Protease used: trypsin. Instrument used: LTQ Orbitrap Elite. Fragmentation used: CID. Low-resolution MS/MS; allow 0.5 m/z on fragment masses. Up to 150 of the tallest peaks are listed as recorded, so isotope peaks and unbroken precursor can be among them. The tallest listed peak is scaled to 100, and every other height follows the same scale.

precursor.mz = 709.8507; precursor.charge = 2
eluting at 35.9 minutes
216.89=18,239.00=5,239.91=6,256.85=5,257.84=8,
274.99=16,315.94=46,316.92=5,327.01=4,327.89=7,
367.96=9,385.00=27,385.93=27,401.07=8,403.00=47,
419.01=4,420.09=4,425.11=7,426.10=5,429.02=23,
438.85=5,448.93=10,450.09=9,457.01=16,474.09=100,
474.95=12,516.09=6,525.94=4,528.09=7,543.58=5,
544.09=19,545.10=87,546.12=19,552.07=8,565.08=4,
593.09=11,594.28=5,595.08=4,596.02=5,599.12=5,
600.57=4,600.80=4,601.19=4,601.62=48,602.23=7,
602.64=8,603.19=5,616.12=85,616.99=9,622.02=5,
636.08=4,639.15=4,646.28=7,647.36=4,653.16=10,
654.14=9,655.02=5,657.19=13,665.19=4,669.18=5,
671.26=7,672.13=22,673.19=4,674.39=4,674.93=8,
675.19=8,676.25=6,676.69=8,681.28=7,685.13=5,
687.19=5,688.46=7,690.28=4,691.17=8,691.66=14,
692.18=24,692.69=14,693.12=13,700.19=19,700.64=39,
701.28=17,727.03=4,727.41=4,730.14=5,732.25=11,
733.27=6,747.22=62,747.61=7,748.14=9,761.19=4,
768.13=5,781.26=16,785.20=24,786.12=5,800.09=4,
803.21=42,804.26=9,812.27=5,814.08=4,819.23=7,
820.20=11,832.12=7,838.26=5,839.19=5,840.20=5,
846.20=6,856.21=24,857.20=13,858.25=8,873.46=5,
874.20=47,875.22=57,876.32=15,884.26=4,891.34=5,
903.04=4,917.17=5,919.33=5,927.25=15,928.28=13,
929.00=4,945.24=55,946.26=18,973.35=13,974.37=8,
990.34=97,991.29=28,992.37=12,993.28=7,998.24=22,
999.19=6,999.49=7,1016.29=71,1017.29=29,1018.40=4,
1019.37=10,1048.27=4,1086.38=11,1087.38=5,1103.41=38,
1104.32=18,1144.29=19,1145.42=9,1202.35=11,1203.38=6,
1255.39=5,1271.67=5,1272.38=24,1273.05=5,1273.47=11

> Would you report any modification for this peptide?
No, there is none to report.

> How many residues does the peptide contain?
Its length is 13 residues.

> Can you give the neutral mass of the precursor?
Subtract 1.00728 from the m/z and multiply the result by 2: 1417.687 Da.

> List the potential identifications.
SEVIDQMAAAQQK, probability 99%

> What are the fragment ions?
mz,ion
216.89,b2+
274.99,y2+
315.94,b3+
385.00,y3-H2O+
401.07,a4+
403.00,y3+
429.02,b4+
457.01,y4-NH3+
474.09,y4+
474.95,y4+ 13C
516.09,a5+
528.09,y5-NH3+
544.09,b5+
545.10,y5+
546.12,y5+ 13C
552.07,y10++
599.12,y6-NH3+
601.62,y11++
616.12,y6+
616.99,y6+ 13C
672.13,b6+
673.19,b6+ 13C
700.64,prec-H2O++
730.14,y7-NH3+
747.22,y7+
785.20,b7-H2O+
803.21,b7+
804.26,b7+ 13C
856.21,b8-H2O+
874.20,b8+
875.22,y8+
876.32,y8+ 13C
927.25,b9-H2O+
945.24,b9+
946.26,b9+ 13C
990.34,y9+
991.29,y9+ 13C
998.24,b10-H2O+
1016.29,b10+
1017.29,b10+ 13C
1086.38,y10-NH3+
1087.38,y10-NH3+ 13C
1103.41,y10+
1104.32,y10+ 13C
1144.29,b11+
1145.42,b11+ 13C
1202.35,y11+
1203.38,y11+ 13C
1255.39,b12-NH3+
1272.38,b12+